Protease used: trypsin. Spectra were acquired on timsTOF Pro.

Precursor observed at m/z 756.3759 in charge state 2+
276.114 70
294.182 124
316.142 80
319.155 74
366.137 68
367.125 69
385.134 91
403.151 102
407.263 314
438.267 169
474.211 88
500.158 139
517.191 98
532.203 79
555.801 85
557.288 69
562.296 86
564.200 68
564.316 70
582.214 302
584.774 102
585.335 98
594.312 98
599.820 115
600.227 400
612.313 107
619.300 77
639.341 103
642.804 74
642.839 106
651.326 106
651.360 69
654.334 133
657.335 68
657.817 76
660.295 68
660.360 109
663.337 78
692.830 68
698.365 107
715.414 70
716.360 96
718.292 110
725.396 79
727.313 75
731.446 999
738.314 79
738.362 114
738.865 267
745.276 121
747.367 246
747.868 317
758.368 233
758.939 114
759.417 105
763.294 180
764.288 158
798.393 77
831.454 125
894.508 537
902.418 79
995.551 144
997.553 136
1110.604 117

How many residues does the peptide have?
13 amino acid residues.

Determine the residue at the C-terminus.
Lysine (K).

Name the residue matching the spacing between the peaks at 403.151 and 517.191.
That is a gap of 114.040, so it matches asparagine (N) (residue mass 114.043).

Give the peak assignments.
294.18 = y2, 385.13 = b4-H2O, 403.15 = b4, 407.26 = y3, 500.16 = b5-NH3, 517.19 = b5, 600.23 = b6-H2O, 654.33 = y11-H2O++, 663.34 = y11++, 731.45 = y6, 747.37 = parent-H2O++, 747.87 = parent-NH3++, 763.29 = b7-H2O, 764.29 = b7-NH3, 894.51 = y7, 995.55 = y8

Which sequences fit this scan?
EGSENTYPQVLFK
Estimated probability: 0.99

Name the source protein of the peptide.
histidine kinase (rprX, A0A5M5ZYK5), residues 232 to 244 (other genes whose proteins hold it: 2).

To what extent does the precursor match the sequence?
The m/z calculates to 756.3725, so the error is +4.5 ppm.